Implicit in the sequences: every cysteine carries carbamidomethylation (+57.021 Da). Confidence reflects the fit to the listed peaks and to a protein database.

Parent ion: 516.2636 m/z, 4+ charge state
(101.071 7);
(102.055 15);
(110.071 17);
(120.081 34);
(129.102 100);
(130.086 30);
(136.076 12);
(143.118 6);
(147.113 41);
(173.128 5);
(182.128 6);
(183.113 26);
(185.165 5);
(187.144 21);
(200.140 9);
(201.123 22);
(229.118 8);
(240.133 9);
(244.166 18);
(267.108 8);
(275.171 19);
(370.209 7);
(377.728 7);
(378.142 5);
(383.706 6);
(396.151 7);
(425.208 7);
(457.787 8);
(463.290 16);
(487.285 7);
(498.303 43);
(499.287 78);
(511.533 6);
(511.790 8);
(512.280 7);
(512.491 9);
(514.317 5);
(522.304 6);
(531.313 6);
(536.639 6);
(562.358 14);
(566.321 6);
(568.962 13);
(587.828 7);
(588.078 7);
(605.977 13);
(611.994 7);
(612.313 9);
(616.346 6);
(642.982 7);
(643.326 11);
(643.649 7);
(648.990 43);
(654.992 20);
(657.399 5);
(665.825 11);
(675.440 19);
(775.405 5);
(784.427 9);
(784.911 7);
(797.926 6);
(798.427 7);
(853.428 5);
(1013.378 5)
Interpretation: VEEHEETFEEKLVSTKK
Assignment confidence: 0.99
Elemental formula: C90H144N22O33; Monoisotopic mass: 2061.0266 Da; Precursor mass error: -0.6 ppm; Bond coverage: 8 of 16; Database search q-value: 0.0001; Source protein: Neurofilament medium polypeptide (NEFM, P07197); Organism: Homo sapiens; Measured neutral mass: 2061.025 Da
Peak identities:
(101.071 7) ?;
(102.055 15) imm(E);
(110.071 17) imm(H);
(120.081 34) imm(F);
(129.102 100) y1-H2O;
(130.086 30) y1-NH3;
(136.076 12) ?;
(143.118 6) ?;
(147.113 41) y1;
(173.128 5) ?;
(182.128 6) ?;
(183.113 26) ?;
(185.165 5) ?;
(187.144 21) ?;
(200.140 9) ?;
(201.123 22) a2;
(229.118 8) b2;
(240.133 9) ?;
(244.166 18) ?;
(267.108 8) ?;
(275.171 19) ?;
(370.209 7) ?;
(377.728 7) ?;
(378.142 5) internal-EEH-H2O;
(383.706 6) ?;
(396.151 7) internal-EEH;
(425.208 7) ?;
(457.787 8) y8-H2O(2+);
(463.290 16) y4;
(487.285 7) ?;
(498.303 43) ?;
(499.287 78) ?;
(511.533 6) ?;
(511.790 8) ?;
(512.280 7) ?;
(512.491 9) ?;
(514.317 5) ?;
(522.304 6) y9-H2O(2+);
(531.313 6) y9(2+);
(536.639 6) ?;
(562.358 14) y5;
(566.321 6) ?;
(568.962 13) y14(3+);
(587.828 7) ?;
(588.078 7) ?;
(605.977 13) ?;
(611.994 7) ?;
(612.313 9) ?;
(616.346 6) ?;
(642.982 7) ?;
(643.326 11) ?;
(643.649 7) ?;
(648.990 43) ?;
(654.992 20) y16(3+);
(657.399 5) ?;
(665.825 11) ?;
(675.440 19) y6;
(775.405 5) y13-H2O(2+);
(784.427 9) ?;
(784.911 7) ?;
(797.926 6) ?;
(798.427 7) ?;
(853.428 5) ?;
(1013.378 5) ?

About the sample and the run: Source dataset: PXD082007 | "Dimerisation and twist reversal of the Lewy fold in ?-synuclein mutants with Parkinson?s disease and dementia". The sample analysed here came from Homo sapiens. Recorded for this sample: material: brain; extract: sarkosyl-insoluble fraction; clinical group: Parkinson's disease; method: label-free LC-MS/MS, Q Exactive Plus. The digesting enzyme was trypsin. Frag. method: HCD.